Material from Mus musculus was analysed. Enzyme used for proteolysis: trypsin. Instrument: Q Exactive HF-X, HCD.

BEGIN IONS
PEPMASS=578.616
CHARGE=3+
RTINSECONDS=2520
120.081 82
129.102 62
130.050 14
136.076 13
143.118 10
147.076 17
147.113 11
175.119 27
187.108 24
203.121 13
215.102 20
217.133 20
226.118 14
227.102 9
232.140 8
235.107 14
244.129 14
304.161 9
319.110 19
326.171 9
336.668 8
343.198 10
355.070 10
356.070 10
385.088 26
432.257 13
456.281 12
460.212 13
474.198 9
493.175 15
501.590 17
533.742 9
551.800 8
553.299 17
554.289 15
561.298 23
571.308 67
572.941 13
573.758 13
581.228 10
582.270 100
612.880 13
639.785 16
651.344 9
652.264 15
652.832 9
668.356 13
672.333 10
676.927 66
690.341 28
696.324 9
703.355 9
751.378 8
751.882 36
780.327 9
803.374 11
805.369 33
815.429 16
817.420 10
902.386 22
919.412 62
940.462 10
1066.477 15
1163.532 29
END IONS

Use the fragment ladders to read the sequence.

Since the precursor at m/z 578.616 has charge 3+, its neutral mass is 1732.826 Da.

y series, C-terminal residue first, counted from water plus a proton (19.018):
y1 175.119: +156.101 = R
y2 304.161: +129.042 = E
y3 432.257: +128.096 = K
y4 561.298: +129.041 = E
y5 690.341: +129.043 = E
y6 805.369: +115.028 = D
y7 919.412: +114.043 = N
y8 1066.477: +147.065 = F
y9 1163.532: +97.055 = P
Between the last y ion and the whole peptide (MH+): 570.30 = residues not identified by this step

b ions: N-terminus first, starting mass one proton (1.007):
b2 244.129: +243.122 = a gap, perhaps D + K, or R + S
b3 343.198: +99.069 = V
b4 456.281: +113.083 = L/I
b5 571.308: +115.027 = D
b6 668.356: +97.048 = P
b7 815.429: +147.073 = F

These singly charged ions give only part of the sequence: <243.122>VLDPFNDEEKER. L stands for leucine or isoleucine, which have the same mass.

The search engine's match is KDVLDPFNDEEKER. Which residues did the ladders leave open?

243.122: KD, 243.122 by calculation
Whole peptide: calculated 1732.827 Da, measured 1732.826.

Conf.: 99%
Annotation:
- 120.081: imm F
- 175.119: y1
- 187.108: int. DV-CO
- 215.102: int. DV
- 226.118: b2-H2O
- 227.102: b2-NH3
- 244.129: b2
- 304.161: y2
- 326.171: b3-NH3
- 336.668: y5-H2O++
- 343.198: b3
- 432.257: y3
- 456.281: b4
- 460.212: y7++
- 474.198: int. DPFN
- 533.742: y8++
- 553.299: b5-H2O
- 561.298: y4
- 571.308: b5
- 572.941: precursor-NH3+++
- 573.758: y9-NH3++
- 582.270: y9++
- 639.785: y10++
- 668.356: b6
- 672.333: y5-H2O
- 690.341: y5
- 696.324: y11++
- 803.374: y13++
- 805.369: y6
- 815.429: b7
- 902.386: y7-NH3
- 919.412: y7
- 1066.477: y8
- 1163.532: y9